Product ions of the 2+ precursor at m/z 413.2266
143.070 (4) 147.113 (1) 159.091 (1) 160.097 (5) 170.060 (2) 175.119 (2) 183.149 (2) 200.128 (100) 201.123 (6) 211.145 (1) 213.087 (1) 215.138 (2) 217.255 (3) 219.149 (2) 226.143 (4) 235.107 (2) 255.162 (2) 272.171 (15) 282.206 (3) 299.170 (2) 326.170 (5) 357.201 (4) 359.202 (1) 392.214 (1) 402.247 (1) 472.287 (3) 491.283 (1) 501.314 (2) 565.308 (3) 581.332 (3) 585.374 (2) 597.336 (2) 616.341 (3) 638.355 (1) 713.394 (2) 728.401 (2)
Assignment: DLPLDPR
P(correct): 95%
Next best: n/a
Modifications: none | Formula: C36H60N10O12 | Precursor error: -0.7 ppm | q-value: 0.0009 | Taxon: Bos taurus | Neutral mass: 824.439 Da | Residues whose order the peaks leave open: D1-L2, L4-D5
Fragment assignments: y1 = 175.119, a2 = 201.123, y2 = 272.171, y5(2+) = 299.170, b3 = 326.170, y5 = 597.336
Apparently also in the isolation window: LPDVLNR, charge 2, m/z 413.74; its peaks: b2 = 211.145, y3 = 402.247, y4 = 501.314, y5 = 616.341, y6 = 713.394

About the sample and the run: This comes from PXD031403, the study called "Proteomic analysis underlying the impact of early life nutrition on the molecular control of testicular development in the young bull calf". Sample species: Bos taurus. Digestion: trypsin. The measurements used Q Exactive as the mass spectrometer and HCD for fragmentation.